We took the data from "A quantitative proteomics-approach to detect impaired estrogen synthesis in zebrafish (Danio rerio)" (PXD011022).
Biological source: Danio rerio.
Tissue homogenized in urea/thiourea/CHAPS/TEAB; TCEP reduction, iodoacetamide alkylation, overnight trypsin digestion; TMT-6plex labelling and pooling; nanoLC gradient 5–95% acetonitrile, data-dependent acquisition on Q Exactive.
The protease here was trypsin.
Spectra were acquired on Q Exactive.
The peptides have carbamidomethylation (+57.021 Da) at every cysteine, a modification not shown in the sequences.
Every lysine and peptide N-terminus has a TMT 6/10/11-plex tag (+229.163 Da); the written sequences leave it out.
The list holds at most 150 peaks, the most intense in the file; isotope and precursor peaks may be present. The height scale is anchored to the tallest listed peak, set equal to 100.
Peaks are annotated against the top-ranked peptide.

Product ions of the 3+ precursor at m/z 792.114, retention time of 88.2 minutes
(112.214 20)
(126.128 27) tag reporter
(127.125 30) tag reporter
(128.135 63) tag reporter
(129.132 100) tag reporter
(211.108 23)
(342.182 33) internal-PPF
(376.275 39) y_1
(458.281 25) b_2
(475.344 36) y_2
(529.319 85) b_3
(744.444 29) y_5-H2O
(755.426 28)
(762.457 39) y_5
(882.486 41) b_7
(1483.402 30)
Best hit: DLAPGAQPPFLLYGTEVK
Confidence in the match: 0.90
Calculated mass: 2373.3350 Da | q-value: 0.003 | From protein: Chloride intracellular channel protein (clic1, Q6NYF2) | Residues: 57-74 | Organism: Danio rerio